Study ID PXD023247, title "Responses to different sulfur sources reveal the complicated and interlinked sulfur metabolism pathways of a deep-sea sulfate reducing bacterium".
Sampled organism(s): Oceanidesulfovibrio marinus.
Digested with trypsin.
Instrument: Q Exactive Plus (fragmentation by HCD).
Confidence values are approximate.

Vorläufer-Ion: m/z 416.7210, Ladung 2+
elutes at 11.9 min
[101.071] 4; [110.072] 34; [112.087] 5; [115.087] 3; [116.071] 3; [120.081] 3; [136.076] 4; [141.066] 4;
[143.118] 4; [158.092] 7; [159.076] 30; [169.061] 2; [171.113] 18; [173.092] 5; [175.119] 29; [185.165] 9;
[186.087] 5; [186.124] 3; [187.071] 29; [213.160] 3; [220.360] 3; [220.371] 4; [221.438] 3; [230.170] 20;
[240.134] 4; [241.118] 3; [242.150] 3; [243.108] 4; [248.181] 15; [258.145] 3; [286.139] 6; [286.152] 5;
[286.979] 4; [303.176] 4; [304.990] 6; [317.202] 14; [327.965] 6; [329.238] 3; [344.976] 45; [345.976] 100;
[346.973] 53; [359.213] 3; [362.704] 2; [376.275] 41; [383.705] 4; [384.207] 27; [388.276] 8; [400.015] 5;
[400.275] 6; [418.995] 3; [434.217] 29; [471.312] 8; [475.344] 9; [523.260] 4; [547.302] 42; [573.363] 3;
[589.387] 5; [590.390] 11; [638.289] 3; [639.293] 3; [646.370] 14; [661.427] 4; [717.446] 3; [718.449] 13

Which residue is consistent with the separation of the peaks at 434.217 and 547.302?
Between the peaks lies a gap of 113.085, matching leucine or isoleucine (L/I), for which the residue mass is 113.084.

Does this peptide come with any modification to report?
None to report.

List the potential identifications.
DAVIMQR
Match confidence: 99%
Close rivals: n/a

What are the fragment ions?
101.071 Imm-Q, 112.087 Imm-R-NH3, 158.092 y1-NH3, 159.076 a2, 169.061 b2-H2O, 175.119 y1, 187.071 b2, 258.145 a3, 286.139 b3, 286.152 y2-NH3, 303.176 y2, 434.217 y3, 547.302 y4, 646.370 y5

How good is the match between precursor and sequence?
m/z (calc) = 416.7209; error = +0.2 ppm.

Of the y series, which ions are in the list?
y1, y2, y3, y4 and y5.

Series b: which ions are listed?
b2 and b3.

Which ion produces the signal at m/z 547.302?
Assignment for m/z 547.302: y4, i.e. the last 4 residues (IMQR), charge 1+.